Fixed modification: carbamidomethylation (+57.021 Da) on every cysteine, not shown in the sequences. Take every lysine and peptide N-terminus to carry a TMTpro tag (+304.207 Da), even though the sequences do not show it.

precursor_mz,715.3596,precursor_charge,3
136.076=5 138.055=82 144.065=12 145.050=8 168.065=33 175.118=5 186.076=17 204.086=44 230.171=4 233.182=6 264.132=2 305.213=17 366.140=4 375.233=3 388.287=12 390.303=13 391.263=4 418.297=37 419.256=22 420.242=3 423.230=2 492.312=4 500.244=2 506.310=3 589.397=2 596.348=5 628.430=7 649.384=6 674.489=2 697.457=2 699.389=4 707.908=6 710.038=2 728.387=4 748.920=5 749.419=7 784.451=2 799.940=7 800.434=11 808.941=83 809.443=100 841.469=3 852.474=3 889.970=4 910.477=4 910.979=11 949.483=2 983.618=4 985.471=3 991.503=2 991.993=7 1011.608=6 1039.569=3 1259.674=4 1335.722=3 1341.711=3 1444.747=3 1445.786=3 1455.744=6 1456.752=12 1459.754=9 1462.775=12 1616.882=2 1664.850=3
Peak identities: 175.118 (y1), 375.233 (y3), 649.384 (b4), 1039.569 (b7), 138.055 (HexNAc fragment oxonium), 144.065 (HexNAc fragment oxonium), 168.065 (HexNAc-2H2O oxonium), 186.076 (HexNAc-H2O oxonium), 204.086 (HexNAc oxonium), 366.140 (HexHexNAc oxonium), 808.941 (Y1++), 910.477 (Y2++), 991.503 (Y3++), 1616.882 (Y1), 136.076 (imm(Y)), 305.213 (cleaved tag), 809.443 (Y1++ isotope)
Top hit: GSLSYLN[+730.2644]VTR (prob. 90%)
Backbone bonds with an ion: 3 of 9
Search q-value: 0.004
Protein match: Cathepsin D (CTSD, P07339)
Protein positions: 257-266
Protein's organism: Homo sapiens
Residues whose order the peaks leave open: G1-S4, Y5-N7, V8-T9

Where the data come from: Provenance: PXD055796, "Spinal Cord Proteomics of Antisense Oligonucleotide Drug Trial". Sample source (organism): Homo sapiens. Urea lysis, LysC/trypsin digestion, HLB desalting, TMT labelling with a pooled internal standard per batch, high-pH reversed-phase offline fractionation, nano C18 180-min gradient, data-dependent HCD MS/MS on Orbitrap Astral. The sample: run type: fraction series; material: spinal cord tissue; extract: high-pH reversed-phase peptide fraction; fraction: 87. Digest: trypsin. Fragmentation was carried out by HCD, with Orbitrap Astral as the instrument.